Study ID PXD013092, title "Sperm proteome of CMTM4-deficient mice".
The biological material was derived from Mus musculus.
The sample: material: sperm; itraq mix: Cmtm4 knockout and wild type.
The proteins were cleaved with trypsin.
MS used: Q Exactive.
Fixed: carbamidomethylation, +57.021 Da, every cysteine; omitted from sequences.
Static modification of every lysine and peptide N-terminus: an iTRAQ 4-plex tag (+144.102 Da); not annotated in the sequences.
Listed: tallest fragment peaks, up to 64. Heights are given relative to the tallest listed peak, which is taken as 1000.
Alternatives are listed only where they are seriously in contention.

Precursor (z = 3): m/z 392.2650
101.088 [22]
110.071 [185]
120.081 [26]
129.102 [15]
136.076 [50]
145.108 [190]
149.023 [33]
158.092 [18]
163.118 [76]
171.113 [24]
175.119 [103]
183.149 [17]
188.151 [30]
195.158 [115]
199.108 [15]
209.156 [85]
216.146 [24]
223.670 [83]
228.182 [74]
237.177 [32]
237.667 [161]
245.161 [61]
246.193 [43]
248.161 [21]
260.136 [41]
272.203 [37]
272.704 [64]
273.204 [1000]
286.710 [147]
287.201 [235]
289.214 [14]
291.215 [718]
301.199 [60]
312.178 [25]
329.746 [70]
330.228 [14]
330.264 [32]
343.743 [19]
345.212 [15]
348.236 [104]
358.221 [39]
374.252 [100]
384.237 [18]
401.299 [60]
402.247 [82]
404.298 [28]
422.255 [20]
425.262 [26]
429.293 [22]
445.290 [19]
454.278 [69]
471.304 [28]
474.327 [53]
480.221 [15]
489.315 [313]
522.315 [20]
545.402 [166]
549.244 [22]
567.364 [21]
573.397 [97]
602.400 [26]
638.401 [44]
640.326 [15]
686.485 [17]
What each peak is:
  273.204 y1-H2O
  291.215 y1
  489.315 y3
  287.201 b3(2+)
  145.108 tag ion
  545.402 a3
  237.667 b2(2+)
  374.252 y2-H2O
  573.397 b3
  209.156 b1(2+)
  245.161 y3(2+)
  474.327 b2
  471.304 y3-H2O
  602.400 y4
  343.743 b4(2+)
  686.485 b4
Peptide candidates:
#1 KGVLPTK (fairly confident)
PTMs: only the fixed ones
Molecular formula: C46[13C]9H99N12[15N]3O12
Mass error: -6.7 ppm
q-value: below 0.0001
Neutral mass: 1173.773 Da
Order not fixed by the main ion series: P5-T6